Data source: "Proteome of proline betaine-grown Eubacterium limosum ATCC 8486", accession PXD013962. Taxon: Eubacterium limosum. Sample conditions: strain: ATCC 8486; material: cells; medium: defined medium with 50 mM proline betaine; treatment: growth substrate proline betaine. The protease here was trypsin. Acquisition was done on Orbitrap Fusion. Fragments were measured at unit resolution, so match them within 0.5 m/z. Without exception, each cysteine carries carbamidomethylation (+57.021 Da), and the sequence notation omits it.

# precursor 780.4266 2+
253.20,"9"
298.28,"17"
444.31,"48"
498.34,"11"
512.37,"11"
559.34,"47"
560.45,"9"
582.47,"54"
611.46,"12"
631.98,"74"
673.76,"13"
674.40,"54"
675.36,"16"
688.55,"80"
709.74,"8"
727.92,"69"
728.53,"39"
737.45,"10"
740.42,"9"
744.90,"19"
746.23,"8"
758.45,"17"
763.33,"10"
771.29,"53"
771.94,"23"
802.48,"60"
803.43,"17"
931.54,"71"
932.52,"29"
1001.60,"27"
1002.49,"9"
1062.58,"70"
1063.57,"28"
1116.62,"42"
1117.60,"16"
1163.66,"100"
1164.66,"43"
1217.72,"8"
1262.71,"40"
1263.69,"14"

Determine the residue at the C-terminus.
R (arginine).

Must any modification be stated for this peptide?
None to report.

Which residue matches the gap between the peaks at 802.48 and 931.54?
Observed difference: 129.06. Matching residue: glutamate (E). Residue mass: 129.04.

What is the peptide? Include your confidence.
ALIVTMEKDDAVVR (very strong, 99%)

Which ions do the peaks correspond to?
1163.66 y10 | 688.55 y12++ | 631.98 y11++ | 931.54 y8 | 1062.58 y9 | 802.48 y7 | 674.40 y6 | 582.47 y10++ | 771.29 prec-H2O++ | 444.31 y4 | 559.34 y5 | 1164.66 y10 isotope | 1116.62 b10 | 1262.71 y11 | 932.52 y8 isotope | 1063.57 y9 isotope | 1001.60 b9 | 744.90 y13++ | 298.28 b3 | 758.45 b7 | 803.43 y7 isotope | 675.36 y6 isotope | 1117.60 b10 isotope | 1263.69 y11 isotope | 611.46 b6-H2O | 498.34 b5 | 1002.49 b9 isotope | 560.45 y5 isotope | 740.42 b7-H2O

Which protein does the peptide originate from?
Large ribosomal subunit protein uL4 (rplD, A0AAC9W202), residues 151 to 164.

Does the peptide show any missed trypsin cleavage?
1 in total, after K8.

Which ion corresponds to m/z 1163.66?
m/z 1163.66 is y10: the last 10 residues (TMEKDDAVVR), charge 1+.